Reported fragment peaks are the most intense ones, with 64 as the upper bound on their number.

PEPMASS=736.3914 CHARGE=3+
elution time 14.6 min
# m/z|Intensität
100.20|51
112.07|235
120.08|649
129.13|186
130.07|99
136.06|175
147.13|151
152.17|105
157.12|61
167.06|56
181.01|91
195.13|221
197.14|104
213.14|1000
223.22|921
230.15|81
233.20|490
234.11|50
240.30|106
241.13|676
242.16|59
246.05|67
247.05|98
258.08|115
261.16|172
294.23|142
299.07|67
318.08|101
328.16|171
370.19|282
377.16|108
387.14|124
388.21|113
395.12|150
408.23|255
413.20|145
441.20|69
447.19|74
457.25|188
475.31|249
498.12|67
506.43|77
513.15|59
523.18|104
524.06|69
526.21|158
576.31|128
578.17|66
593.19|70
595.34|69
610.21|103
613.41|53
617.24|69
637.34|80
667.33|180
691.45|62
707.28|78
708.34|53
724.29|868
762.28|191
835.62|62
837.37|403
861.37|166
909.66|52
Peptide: FLEEQEITDLKVWTSQLK, 0.90
Calculated monoisotopic mass: 2206.1522 Da | Mass error: +0.1 ppm | Explained intensity: 23% | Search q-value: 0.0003 | Neutral mass: 2206.152 Da
Peak labels: 147.13 -> y1, 475.31 -> y4, 576.31 -> y5, 762.28 -> y6, 909.66 -> y15++, 261.16 -> b2, 129.13 -> y1-H2O, 457.25 -> y4-H2O, 233.20 -> a2, 861.37 -> y7 or a7, 120.08 -> Imm-F

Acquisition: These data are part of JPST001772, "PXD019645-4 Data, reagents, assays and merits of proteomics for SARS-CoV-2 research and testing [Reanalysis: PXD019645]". Digestion of the proteins employed trypsin. The instrument in this experiment was Orbitrap Fusion Lumos. Fragment m/z values are accurate only to about 0.5.